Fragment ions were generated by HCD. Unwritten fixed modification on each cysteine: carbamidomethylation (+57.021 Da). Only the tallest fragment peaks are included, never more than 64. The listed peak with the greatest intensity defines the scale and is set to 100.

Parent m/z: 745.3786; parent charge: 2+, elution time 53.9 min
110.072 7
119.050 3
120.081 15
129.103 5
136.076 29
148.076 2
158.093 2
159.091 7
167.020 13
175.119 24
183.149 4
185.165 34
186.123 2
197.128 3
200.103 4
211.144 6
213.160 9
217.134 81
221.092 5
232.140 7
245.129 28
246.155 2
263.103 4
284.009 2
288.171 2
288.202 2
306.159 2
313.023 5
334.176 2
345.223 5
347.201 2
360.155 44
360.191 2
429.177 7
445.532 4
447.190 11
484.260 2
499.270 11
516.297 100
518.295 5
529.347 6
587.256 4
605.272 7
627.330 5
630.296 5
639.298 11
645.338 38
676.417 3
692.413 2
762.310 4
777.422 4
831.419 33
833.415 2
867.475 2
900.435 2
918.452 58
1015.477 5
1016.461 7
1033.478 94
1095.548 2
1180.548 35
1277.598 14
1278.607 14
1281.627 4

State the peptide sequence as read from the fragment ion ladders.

The precursor's neutral mass is 1488.743 Da, given m/z 745.3786 and charge 2+.

y fragments, read from the C-terminus, starting with one water and one proton (19.018):
y1 175.119: +156.101 = R
y2 306.159: +131.040 = M
y4 516.297: +210.138 = possibly L/I + P (order not shown)
y5 645.338: +129.041 = E
y6 831.419: +186.081 = W
y7 918.452: +87.033 = S
y8 1033.478: +115.026 = D
y9 1180.548: +147.070 = F
y10 1277.598: +97.050 = P
Between the last y ion and the whole peptide (MH+): 212.15 = possibly L/I + V (order not shown)

What the steps support is [212.15 Da]PFDSWE[210.138 Da]MR; they leave the rest open.

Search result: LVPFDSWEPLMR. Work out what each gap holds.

LV weighs 212.152, for the gap of 212.15.
PL weighs 210.137, for the gap of 210.138.
Calculated mass 1488.744 Da; observed 1488.743 Da.

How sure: firm
Annotation: 120.081 [immonium F] | 158.093 [y1-NH3] | 159.091 [immonium W] | 175.119 [y1] | 183.149 [int(PL-CO)] | 185.165 [a2] | 197.128 [int(VP)] | 211.144 [int(PL)] | 213.160 [b2] | 217.134 [int(PF-CO)] | 245.129 [int(PF)] | 263.103 [int(FD)] | 306.159 [y2] | 360.155 [int(PFD)] | 447.190 [int(PFDS)] | 499.270 [y4-NH3] | 516.297 [y4] | 627.330 [y5-H2O] | 630.296 [y10-H2O^2+] | 639.298 [y10^2+] | 645.338 [y5] | 762.310 [int(PFDSWE)] | 831.419 [y6] | 900.435 [y7-H2O] | 918.452 [y7] | 1033.478 [y8] | 1180.548 [y9] | 1277.598 [y10] | 1278.607 [y10 isotope]